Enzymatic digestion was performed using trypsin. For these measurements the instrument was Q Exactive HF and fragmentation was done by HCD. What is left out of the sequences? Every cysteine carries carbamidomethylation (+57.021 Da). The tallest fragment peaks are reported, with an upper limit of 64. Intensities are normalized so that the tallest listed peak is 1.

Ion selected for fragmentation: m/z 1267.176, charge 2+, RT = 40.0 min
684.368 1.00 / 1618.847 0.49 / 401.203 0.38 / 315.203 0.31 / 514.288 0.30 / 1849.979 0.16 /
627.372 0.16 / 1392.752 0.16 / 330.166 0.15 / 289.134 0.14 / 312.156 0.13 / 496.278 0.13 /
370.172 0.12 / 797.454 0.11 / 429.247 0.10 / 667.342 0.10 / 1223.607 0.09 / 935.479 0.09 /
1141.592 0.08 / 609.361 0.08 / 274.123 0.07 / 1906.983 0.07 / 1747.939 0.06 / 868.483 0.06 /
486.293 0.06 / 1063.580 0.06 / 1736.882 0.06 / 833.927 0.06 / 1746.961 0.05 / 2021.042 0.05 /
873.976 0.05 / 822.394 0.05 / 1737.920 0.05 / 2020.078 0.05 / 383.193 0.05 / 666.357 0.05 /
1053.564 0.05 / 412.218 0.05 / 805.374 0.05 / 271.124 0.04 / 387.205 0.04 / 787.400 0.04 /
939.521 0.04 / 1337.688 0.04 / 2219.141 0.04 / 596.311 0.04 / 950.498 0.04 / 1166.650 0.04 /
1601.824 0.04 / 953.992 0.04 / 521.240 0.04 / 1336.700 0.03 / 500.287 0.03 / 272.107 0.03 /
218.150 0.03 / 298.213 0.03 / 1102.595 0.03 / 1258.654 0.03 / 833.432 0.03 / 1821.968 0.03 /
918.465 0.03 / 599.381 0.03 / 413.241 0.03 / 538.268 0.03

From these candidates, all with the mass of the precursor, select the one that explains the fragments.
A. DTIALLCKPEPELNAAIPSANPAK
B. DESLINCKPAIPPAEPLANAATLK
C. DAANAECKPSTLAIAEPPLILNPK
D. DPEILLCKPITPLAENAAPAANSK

DTIALLCKPEPELNAAIPSANPAK, listed as A.

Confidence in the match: 0.99
Ion assignments:
  218.150 y2
  274.123 internal-LC
  289.134 internal-CK
  298.213 internal-IAL
  312.156 b3-H2O
  315.203 y3
  330.166 b3
  370.172 internal-PSAN
  383.193 b4-H2O
  387.205 internal-LLC
  401.203 b4
  412.218 y4-NH3
  429.247 y4
  486.293 a5
  496.278 b5-H2O
  500.287 y5
  514.288 b5
  599.381 a6
  609.361 b6-H2O
  627.372 b6
  666.357 y7-H2O
  667.342 y7-NH3
  684.368 y7
  787.400 b7
  797.454 y8
  833.432 b15^2
  833.927 b15^2+i
  868.483 y9
  873.976 y17^2
  939.521 y10
  953.992 y18^2
  1053.564 y11
  1102.595 y21^2
  1141.592 b10
  1166.650 y12
  1258.654 prec-NH3^2
  1392.752 y14
  1601.824 y16-NH3
  1618.847 y16
  1736.882 b16
  1849.979 b17
  1906.983 y18
  2020.078 y19
  2219.141 b21